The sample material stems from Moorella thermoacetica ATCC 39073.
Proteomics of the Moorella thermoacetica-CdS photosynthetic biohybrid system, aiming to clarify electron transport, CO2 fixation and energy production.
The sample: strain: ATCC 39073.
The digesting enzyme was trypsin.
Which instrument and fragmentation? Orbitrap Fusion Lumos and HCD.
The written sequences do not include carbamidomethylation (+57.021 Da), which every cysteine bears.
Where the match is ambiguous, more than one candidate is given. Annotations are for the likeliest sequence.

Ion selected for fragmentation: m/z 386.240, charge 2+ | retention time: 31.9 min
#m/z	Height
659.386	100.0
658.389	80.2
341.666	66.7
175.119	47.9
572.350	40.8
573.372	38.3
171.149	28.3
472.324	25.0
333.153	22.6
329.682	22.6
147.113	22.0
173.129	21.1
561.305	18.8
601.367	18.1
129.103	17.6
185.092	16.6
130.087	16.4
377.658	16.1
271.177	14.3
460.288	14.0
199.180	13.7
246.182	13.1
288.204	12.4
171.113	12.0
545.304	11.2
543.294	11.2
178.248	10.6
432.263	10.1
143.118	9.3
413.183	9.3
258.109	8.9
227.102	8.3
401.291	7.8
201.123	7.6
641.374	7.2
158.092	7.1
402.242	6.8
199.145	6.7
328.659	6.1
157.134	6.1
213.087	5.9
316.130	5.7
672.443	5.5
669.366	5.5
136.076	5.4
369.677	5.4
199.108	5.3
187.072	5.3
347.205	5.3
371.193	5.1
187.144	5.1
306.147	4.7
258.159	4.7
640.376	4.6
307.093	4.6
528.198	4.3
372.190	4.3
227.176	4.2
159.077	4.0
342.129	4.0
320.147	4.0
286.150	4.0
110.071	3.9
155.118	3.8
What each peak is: y1 +R (175.119), y2 +I (288.204), y3 +I (401.291), y4 +A (472.324), y5 +E (601.367), y6 +G (658.389), b2 +LG (171.113), b4 +EA (371.193), y1-NH3 (158.092), y2-NH3 (271.177), y6-H2O (640.376), a2 (143.118), int GEA (258.109)
Top hit: LGEAIIR
Confidence: very strong, 99%
Chemical formula: C34H62N10O10 | Calculated monoisotopic mass: 770.4650 Da | Explained intensity: 27% | Backbone bonds with an ion: 6 of 6 | Peptide ends: one end was not made by the enzyme | Order taken from the database: none